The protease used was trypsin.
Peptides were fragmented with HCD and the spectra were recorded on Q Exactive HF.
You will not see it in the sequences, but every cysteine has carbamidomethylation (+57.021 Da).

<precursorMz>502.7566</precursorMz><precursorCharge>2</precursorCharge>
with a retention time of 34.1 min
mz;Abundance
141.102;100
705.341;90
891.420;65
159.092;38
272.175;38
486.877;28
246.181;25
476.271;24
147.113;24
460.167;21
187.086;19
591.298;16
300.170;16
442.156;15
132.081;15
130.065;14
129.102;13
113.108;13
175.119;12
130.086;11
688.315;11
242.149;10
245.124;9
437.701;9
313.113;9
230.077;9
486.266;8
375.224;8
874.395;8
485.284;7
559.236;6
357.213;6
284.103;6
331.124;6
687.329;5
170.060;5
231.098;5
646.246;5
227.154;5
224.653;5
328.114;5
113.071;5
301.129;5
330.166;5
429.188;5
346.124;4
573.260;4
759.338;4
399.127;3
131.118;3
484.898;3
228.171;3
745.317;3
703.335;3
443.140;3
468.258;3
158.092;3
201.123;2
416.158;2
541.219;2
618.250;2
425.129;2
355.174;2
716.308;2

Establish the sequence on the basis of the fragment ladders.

Precursor m/z = 502.7566, charge = 2+, neutral mass = 1003.499 Da.

From a start of water plus a proton (19.018), the y ions read from the C-terminal end:
y1 147.113: +128.095 = K
y2 246.181: +99.068 = V
y3 375.224: +129.043 = E
y4 476.271: +101.047 = T
y5 591.298: +115.027 = D
y6 705.341: +114.043 = N
y7 891.420: +186.079 = W
Spacing between the final y ion and MH+: 113.09 = L/I

The assignment is IWNDTEVK, and calculation gives its mass as 1003.497 Da. Caveat: nothing in these steps tells L from I.

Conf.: 99%
Interpreted peaks: y6 at 705.341 | y7 at 891.420 | immonium W at 159.092 | a2 at 272.175 | y2 at 246.181 | y4 at 476.271 | y1 at 147.113 | internal-NDTE at 460.167 | y5 at 591.298 | b2 at 300.170 | y1-H2O at 129.102 | y1-NH3 at 130.086 | y6-NH3 at 688.315 | y7-NH3 2+ at 437.701 | internal-NDT-H2O at 313.113 | internal-ND at 230.077 | y3 at 375.224 | y7-NH3 at 874.395 | y3-H2O at 357.213 | internal-NDT at 331.124 | y6-H2O at 687.329 | internal-TE at 231.098 | internal-DTE-H2O at 328.114 | internal-WN at 301.129 | internal-TEV at 330.166 | internal-DTE at 346.124 | y2-H2O at 228.171 | internal-WND at 416.158